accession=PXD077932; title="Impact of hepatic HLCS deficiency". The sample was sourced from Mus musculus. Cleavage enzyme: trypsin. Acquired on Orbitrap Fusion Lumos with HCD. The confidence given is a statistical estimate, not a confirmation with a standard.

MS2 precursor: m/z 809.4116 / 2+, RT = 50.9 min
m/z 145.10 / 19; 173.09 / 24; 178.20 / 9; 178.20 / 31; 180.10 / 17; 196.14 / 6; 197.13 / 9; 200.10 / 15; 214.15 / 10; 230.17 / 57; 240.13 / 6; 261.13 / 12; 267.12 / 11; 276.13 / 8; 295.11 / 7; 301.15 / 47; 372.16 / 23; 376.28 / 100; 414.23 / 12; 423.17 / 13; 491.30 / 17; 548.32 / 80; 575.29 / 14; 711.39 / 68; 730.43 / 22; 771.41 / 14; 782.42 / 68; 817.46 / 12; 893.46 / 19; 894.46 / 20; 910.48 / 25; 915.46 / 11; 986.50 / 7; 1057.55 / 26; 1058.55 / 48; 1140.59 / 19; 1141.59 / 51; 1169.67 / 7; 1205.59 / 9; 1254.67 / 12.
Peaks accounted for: 376.28 is y1 +K[TMT6plex] | 491.30 is y2 +D | 548.32 is y3 +G | 711.39 is y4 +Y | 782.42 is y5 +A | 910.48 is y6 +Q | 1057.55 is y7 +F | 173.09 is b2 +TA | 301.15 is b3 +Q | 414.23 is b4 +I | 893.46 is y6-17 | 1140.59 is y8-64 | 145.10 is a2 | 200.10 is int(AQ) | 261.13 is int(IM[Oxidation]) | 267.12 is int(M[Oxidation]F-28) | 276.13 is int(FQ) | 295.11 is int(M[Oxidation]F) | 423.17 is int(M[Oxidation]FQ) | 230.17 is intact tag | 894.46 is y6-17 iso1
Best candidate: TAQIM[Oxidation]FQAYGDK[TMT6plex]
Est. probability: 99%
Chemical formula: C69[13C]4H113N16[15N]O22S
Monoisotopic mass: 1616.8071 Da
Bonds covered: 10 of 11
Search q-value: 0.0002
Organism: Mus musculus
Observed mass: 1616.809 Da
Order not fixed by the main ion series: T1-A2